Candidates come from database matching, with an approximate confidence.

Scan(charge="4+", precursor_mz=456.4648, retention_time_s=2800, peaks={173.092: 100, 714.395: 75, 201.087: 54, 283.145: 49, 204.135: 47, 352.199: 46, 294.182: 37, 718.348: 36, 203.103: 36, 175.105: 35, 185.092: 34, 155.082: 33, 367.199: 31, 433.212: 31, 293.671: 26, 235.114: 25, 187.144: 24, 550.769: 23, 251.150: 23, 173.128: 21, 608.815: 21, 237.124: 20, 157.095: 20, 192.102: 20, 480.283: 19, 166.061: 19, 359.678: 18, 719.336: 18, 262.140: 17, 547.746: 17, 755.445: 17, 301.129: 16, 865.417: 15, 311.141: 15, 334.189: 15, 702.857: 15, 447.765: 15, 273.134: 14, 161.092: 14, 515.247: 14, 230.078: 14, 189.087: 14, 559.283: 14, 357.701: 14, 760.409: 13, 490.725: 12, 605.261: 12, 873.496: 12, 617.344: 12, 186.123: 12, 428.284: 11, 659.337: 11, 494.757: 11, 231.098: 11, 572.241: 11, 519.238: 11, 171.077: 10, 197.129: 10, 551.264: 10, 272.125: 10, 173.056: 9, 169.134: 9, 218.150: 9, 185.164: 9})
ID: TIHYVDGGDFGNREDK
Conf.: 99%
Modifications: none | Molecular formula: C78H115N23O28 | Monoisotopic mass: 1821.8282 Da | Share of listed intensity explained: 19% | Precursor neutral mass: 1821.830 Da | Order taken from the database: T1-H3, Y4-V5, G11-E14, D15-K16
Identified fragments: 262.140 [y2], 718.348 [y6], 359.678 [y6 2+], 865.417 [y7], 433.212 [y7 2+], 490.725 [y8 2+], 519.238 [y9 2+], 547.746 [y10 2+], 605.261 [y11 2+], 352.199 [b3], 197.129 [b2-H2O], 334.189 [b3-H2O], 187.144 [a2]

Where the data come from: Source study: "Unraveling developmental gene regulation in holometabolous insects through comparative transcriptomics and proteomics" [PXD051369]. In terms of species, the sample is from Bombyx mori. Recorded for this sample: material: whole animal; time: egg, freshly laid (white); stage: egg. Digest: trypsin. Fragmentation: HCD; instrument: Orbitrap Exploris 480.